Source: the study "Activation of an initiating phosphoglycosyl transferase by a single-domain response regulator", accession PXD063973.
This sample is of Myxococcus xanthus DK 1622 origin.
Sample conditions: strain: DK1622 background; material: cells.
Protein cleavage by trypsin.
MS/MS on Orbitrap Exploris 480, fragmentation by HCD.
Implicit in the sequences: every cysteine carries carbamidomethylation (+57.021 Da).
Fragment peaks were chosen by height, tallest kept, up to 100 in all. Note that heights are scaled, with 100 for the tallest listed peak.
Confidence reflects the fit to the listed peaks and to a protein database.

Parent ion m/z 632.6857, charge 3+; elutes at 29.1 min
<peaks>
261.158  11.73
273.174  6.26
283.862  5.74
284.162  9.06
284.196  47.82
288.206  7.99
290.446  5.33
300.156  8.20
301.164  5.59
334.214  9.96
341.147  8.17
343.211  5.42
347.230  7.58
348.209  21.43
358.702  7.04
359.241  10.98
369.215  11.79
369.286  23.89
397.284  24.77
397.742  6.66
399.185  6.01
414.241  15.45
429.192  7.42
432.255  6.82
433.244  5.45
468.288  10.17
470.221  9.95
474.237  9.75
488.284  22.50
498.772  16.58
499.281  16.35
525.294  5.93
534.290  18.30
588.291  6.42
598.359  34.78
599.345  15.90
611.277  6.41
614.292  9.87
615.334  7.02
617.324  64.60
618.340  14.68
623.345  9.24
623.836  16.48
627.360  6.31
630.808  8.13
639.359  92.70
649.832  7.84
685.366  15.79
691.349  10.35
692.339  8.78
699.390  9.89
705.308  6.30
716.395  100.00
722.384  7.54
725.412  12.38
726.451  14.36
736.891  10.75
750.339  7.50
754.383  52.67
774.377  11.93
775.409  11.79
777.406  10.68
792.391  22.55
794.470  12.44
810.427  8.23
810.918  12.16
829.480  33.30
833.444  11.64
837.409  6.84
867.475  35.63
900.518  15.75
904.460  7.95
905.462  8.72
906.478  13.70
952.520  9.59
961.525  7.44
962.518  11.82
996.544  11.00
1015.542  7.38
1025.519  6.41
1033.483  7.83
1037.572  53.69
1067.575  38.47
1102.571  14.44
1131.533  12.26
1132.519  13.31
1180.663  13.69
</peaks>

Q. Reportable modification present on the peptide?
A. None.

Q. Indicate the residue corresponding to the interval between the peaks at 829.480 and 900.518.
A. The two peaks differ by 71.038; this matches alanine (A), residue mass 71.037.

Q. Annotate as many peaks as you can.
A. 716.395 y_6; 617.324 y_5; 1067.575 b_11; 598.359 b_6; 829.480 y_7; 488.284 y_4; 348.209 b_7++; 534.290 b_11++; 498.772 b_10++; 499.281 b_5; 900.518 y_8; 1102.571 y_10; 1180.663 b_12; 794.470 b_8; 996.544 b_10; 359.241 y_3; 699.390 y_13++; 284.162 internal PVS; 300.156 internal DAI; 288.206 y_2; 1015.542 y_9; 358.702 y_6++; 432.255 b_9-H2O++; 397.742 b_8++; 399.185 internal PVSD; 525.294 b_11-H2O++

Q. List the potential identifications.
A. LAKGEVPVSDAIVEEALR
Reliability: high
Another precursor seems to contribute: LLGLIDPQAPAR, charge 2, m/z 632.38; its peaks: 284.196 b_3; 343.211 y_3; 397.284 b_4; 639.359 y_6; 754.383 y_7; 867.475 y_8; 1037.572 y_10